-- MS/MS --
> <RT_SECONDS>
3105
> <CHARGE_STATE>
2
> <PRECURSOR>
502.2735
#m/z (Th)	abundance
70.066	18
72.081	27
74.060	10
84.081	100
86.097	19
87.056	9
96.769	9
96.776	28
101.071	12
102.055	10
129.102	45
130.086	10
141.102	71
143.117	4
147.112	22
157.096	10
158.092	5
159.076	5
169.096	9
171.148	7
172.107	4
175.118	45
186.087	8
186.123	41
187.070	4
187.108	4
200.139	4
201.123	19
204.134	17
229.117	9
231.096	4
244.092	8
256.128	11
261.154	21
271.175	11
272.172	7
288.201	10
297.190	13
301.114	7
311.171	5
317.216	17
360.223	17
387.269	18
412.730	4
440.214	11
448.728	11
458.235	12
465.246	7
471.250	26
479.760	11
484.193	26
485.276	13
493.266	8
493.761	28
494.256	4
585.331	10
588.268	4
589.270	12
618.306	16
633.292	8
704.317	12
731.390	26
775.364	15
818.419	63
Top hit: (+57.02)-KSIEEVGGK
Estimated confidence: 65%
Alternatives: K(+57.02)SIEEVGGK 20%
Too few site-determining ions to place the modification firmly.
Measured neutral mass: 1002.532 Da
Peak identities under the best match: imm. V 72.081 | imm. K-NH3 84.081 | imm. L/I 86.097 | imm. E 102.055 | y1-H2O 129.102 | y1-NH3 130.086 | y1 147.112 | b1 186.123 | y2-NH3 187.108 | y2 204.134 | b2-NH3 256.128 | y3 261.154 | y4 360.223 | y5-H2O 471.250 | parent-H2O²⁺ 493.266 | parent-NH3²⁺ 493.761 | y6 618.306 | y7 731.390 | y8 818.419

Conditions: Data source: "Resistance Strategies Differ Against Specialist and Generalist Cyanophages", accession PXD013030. Peptides were produced with trypsin as the protease. Mass spectrometer Q Exactive, fragmentation HCD.